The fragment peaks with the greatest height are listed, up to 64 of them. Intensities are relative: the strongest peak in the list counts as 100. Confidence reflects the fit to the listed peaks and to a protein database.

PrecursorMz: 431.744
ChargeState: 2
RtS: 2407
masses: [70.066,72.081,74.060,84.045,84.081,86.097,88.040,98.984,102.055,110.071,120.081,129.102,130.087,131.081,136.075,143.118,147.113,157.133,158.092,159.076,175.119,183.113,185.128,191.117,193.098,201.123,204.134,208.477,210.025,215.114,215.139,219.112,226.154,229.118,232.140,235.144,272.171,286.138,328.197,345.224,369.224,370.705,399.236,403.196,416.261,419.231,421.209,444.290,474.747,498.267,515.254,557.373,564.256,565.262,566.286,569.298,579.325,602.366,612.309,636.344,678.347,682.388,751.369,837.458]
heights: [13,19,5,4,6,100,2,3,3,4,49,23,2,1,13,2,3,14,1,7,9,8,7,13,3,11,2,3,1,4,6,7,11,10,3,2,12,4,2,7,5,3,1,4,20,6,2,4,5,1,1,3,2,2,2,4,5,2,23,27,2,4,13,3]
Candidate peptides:
#1 TGM[Oxidation]LGLVR [very strong, 98%]
Modifications: oxidation on M3; Matched intensity: 27%; Cleavages seen: 4 of 7; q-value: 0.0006; Protein match: Pyridoxamine 5'-phosphate oxidase (RAM_14175, A0A9R0U872); Location: 19-26; Protein's organism: Amycolatopsis mediterranei; Neutral mass: 861.473 Da; Order not shown by the fragments: T1-G2, G5-V7
Fragment assignments:
- y1, 175.119
- y4, 444.290
- y5, 557.373
- b2, 159.076
- y1-NH3, 158.092
- a1, 74.060
- a2, 131.081
- imm(V), 72.081
- imm(L/I), 86.097

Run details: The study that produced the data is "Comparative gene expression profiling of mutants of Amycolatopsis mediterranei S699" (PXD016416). Sample organism: Amycolatopsis mediterranei S699. The sample: material: cells. Enzyme used for proteolysis: trypsin. The mass spectrometer was Q Exactive.